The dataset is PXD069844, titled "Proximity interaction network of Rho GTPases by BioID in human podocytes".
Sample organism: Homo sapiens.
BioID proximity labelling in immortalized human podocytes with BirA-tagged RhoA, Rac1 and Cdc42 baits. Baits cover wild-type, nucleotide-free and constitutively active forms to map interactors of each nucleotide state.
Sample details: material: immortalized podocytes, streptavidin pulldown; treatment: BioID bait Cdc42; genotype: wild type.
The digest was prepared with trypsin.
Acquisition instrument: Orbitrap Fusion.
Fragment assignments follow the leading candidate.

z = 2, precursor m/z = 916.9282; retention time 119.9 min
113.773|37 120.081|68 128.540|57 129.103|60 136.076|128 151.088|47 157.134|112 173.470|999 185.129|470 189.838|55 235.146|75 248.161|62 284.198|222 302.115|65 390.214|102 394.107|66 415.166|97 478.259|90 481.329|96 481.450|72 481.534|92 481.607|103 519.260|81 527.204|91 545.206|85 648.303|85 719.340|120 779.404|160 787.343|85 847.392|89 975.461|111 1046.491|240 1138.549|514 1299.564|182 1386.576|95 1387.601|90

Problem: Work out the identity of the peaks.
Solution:
- y2 +TK, 248.16
- y4 +TE, 478.26
- y7 +GMI, 779.40
- y10 +PFD, 1138.55
- y11 +C[+58.0055], 1299.56
- b2 +IA, 185.13
- b3 +V, 284.20
- y1-H2O, 129.10
- a2, 157.13
- imm. F, 120.08
- imm. Y, 136.08

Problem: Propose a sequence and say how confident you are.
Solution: IAVYSC[+58.0055]PFDGMITETK
Confidence: 0.99

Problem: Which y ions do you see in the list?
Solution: y2, y4, y7, y10 and y11.